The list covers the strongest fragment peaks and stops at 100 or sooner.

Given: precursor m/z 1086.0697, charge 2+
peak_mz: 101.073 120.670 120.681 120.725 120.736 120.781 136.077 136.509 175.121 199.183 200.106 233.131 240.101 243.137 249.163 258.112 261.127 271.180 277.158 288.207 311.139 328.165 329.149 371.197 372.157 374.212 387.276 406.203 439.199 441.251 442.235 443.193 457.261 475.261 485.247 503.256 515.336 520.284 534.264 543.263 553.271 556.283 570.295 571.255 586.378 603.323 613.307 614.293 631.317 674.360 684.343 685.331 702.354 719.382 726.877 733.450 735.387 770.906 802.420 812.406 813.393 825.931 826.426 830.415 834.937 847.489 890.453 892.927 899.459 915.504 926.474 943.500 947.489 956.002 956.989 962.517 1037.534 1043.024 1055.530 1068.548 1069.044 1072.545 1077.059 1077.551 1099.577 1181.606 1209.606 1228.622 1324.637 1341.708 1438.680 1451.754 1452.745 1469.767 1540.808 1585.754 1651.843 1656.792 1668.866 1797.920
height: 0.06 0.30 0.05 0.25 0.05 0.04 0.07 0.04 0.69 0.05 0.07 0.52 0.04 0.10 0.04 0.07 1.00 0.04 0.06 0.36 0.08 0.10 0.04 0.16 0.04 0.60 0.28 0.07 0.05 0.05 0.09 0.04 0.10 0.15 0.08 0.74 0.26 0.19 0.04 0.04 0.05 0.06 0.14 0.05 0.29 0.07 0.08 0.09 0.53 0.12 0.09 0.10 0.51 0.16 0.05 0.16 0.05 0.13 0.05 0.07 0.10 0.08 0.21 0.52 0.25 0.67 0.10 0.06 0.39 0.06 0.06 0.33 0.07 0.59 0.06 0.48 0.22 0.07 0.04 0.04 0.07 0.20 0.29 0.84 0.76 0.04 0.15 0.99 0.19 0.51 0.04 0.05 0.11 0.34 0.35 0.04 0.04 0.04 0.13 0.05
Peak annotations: 261.127 is b2; 1228.622 is y10; 1077.551 is precursor-NH3 2+; 1099.577 is y9; 503.256 is b4; 175.121 is y1; 847.489 is y7; 374.212 is b3; 956.002 is y16 2+; 631.317 is b5; 233.131 is a2; 830.415 is b7; 1341.708 is y11; 702.354 is b6; 962.517 is y8; 899.459 is y15 2+; 288.207 is y2; 1540.808 is y13; 1469.767 is y12; 943.500 is b8; 586.378 is y5; 1077.059 is precursor-H2O 2+; 387.276 is y3; 515.336 is y4; 834.937 is y14 2+; 1037.534 is y17 2+; 826.426 is y14-NH3 2+; 1072.545 is b9; 1324.637 is b11; 371.197 is internal LEQ; 733.450 is y6; 1209.606 is b10; 475.261 is a4; 1668.866 is y14; 770.906 is y13 2+; 674.360 is a6; 1452.745 is y12-NH3; 328.165 is internal QAQ; 685.331 is b6-NH3; 890.453 is y15-H2O 2+; 243.137 is internal LE; 813.393 is b7-NH3; 684.343 is b6-H2O; 442.235 is internal LEQA; 614.293 is b5-NH3; 825.931 is y14-H2O 2+; 485.247 is b4-H2O; 311.139 is internal EQA-H2O; 613.307 is b5-H2O; 136.077 is imm(Y); 947.489 is y16-NH3 2+; 603.323 is a5; 812.406 is b7-H2O; 200.106 is internal QA; 406.203 is internal YLE; 258.112 is internal EQ; 892.927 is b15 2+; 915.504 is a8; 101.073 is imm(Q); 277.158 is internal YL; 926.474 is b8-NH3; 802.420 is a7; 1797.920 is y15; 1451.754 is y12-H2O; 735.387 is y12 2+; 726.877 is y12-NH3 2+; 441.251 is internal QAQI; 240.101 is internal EQ-H2O; 329.149 is internal EQA; 1438.680 is b12; 534.264 is internal YLEQ; 1181.606 is a10; 1585.754 is b13; 249.163 is internal YL-CO; 271.180 is y2-NH3; 1651.843 is y14-NH3; 1656.792 is b14
Best hit: PYLEQAQIEHDNFAQVLR
How sure: high, 99%
Formula: C97H147N27O30 | Monoisotopic mass: 2170.0807 Da | Precursor mass error: +20.3 ppm | Bonds covered: 17 of 17 | Protein: Arginine deiminase (arcA, A0AAW8RAT9) | Taxon: Carnobacterium divergens | Order not fixed by the main ion series: none

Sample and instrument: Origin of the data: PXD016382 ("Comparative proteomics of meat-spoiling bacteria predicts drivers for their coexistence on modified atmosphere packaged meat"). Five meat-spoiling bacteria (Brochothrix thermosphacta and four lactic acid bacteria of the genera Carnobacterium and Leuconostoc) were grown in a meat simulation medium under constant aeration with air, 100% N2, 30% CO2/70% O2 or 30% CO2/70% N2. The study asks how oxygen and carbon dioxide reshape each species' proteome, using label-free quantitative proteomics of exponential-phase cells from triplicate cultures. Sample conditions: material: bacterial cells; medium: meat simulation medium; time: exponential growth phase. Proteins were cut into peptides with trypsin. The mass spectrometer used was Q Exactive HF-X, with HCD as the fragmentation method.